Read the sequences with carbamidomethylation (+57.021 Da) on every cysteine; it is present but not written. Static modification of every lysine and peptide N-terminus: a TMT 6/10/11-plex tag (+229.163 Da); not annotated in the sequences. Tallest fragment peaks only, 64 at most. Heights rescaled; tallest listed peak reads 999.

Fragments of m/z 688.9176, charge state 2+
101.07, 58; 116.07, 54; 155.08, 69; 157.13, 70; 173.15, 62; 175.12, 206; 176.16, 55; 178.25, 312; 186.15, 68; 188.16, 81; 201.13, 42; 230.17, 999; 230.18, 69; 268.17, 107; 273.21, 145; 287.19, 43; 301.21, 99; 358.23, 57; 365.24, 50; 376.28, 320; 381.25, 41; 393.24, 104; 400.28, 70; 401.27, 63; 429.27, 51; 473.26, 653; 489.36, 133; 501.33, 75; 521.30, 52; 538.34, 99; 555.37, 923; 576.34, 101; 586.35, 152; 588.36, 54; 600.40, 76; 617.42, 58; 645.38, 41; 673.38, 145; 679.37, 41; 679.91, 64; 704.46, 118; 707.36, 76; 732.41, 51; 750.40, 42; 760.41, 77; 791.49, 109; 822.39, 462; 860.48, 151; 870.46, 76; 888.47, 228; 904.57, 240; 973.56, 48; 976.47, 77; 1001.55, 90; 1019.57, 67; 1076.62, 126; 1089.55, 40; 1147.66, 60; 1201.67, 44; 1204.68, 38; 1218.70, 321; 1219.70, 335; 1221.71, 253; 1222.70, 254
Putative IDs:
- AGDLSSQLK	almost certain, 99%
Molecular formula: C54[13C]8H107N13[15N]2O19 | Calculated monoisotopic mass: 1375.8077 Da | Precursor error: +9.4 ppm | Matched intensity: 46% | Neutral mass: 1375.821 Da | Residues whose order the peaks leave open: none
What each peak is:
101.07, 58 (immonium Q); 116.07, 54 (?); 155.08, 69 (?); 157.13, 70 (?); 173.15, 62 (?); 175.12, 206 (?); 176.16, 55 (?); 178.25, 312 (?); 186.15, 68 (?); 188.16, 81 (?); 201.13, 42 (?); 230.17, 999 (tag ion); 230.18, 69 (?); 268.17, 107 (?); 273.21, 145 (a1); 287.19, 43 (?); 301.21, 99 (b1); 358.23, 57 (b2); 365.24, 50 (?); 376.28, 320 (y1); 381.25, 41 (?); 393.24, 104 (?); 400.28, 70 (?); 401.27, 63 (?); 429.27, 51 (?); 473.26, 653 (b3); 489.36, 133 (y2); 501.33, 75 (?); 521.30, 52 (?); 538.34, 99 (?); 555.37, 923 (?); 576.34, 101 (?); 586.35, 152 (b4); 588.36, 54 (?); 600.40, 76 (y3-NH3); 617.42, 58 (y3); 645.38, 41 (a5); 673.38, 145 (b5); 679.37, 41 (?); 679.91, 64 (p-H2O²⁺); 704.46, 118 (y4); 707.36, 76 (?); 732.41, 51 (a6); 750.40, 42 (?); 760.41, 77 (b6); 791.49, 109 (y5); 822.39, 462 (?); 860.48, 151 (a7); 870.46, 76 (b7-H2O); 888.47, 228 (b7); 904.57, 240 (y6); 973.56, 48 (a8); 976.47, 77 (?); 1001.55, 90 (b8); 1019.57, 67 (?); 1076.62, 126 (y8); 1089.55, 40 (?); 1147.66, 60 (?); 1201.67, 44 (?); 1204.68, 38 (?); 1218.70, 321 (?); 1219.70, 335 (?); 1221.71, 253 (?); 1222.70, 254 (?)

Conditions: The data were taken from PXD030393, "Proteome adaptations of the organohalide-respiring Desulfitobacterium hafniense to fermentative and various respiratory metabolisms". The sample originates from Desulfitobacterium hafniense DCB-2. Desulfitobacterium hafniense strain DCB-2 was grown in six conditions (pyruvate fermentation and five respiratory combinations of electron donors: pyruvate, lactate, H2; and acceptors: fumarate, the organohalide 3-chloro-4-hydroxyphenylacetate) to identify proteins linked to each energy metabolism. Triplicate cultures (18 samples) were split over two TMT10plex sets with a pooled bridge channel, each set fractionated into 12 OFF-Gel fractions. Sample conditions: strain: DCB-2; material: cells; extract: OFF-Gel peptide fraction; fraction: 06. Protease used: trypsin. The instrument was Orbitrap Fusion Lumos, and the fragmentation method was HCD.